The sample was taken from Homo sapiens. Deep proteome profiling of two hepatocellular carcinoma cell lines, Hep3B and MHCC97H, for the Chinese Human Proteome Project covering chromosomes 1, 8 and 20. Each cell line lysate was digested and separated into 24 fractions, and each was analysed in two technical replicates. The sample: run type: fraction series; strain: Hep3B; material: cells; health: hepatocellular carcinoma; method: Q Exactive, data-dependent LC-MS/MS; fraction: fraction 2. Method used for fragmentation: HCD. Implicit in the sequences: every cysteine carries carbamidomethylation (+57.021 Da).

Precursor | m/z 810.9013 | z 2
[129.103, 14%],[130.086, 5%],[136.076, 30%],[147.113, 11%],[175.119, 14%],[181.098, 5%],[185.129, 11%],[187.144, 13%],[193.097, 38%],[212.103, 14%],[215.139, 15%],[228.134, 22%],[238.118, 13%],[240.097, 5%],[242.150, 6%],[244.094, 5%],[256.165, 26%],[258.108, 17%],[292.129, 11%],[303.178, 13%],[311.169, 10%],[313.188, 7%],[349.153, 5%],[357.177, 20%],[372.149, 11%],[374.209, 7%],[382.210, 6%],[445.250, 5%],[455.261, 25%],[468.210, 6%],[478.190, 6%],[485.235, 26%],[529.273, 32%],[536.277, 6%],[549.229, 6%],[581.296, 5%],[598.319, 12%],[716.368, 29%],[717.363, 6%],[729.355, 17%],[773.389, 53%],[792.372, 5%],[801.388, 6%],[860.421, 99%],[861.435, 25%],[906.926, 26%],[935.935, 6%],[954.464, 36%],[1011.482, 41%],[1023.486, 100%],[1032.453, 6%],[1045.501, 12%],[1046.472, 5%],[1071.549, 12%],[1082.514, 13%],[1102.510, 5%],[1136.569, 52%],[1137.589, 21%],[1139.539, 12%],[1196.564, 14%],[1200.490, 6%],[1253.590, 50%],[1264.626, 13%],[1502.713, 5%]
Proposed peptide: LNEQLYSGPSSAAQR
Estimated confidence: 99%
Alternative assignments: none close
Calculated mass: 1619.7903 Da
Matched intensity: 47%
Bonds covered: 10 of 14
Protein: Ribosomal RNA-processing protein 8 (RRP8, O43159)
Protein positions: 254-268
Species: Homo sapiens
Neutral mass: 1619.788 Da
Residues the ladder does not order: L1-N2, P9-S11
Peak assignments: immonium Y 136.076, y1 175.119, b2 228.134, int(EQ-H2O) 240.097, int(QL) 242.150, int(NE) 244.094, int(EQ) 258.108, y2 303.178, b3 357.177, int(NEQ) 372.149, y4 445.250, b4-NH3 468.210, b4 485.235, b5-NH3 581.296, b5 598.319, y7 716.368, y8 773.389, y9 860.421, y10 1023.486, y11 1136.569, y12 1264.626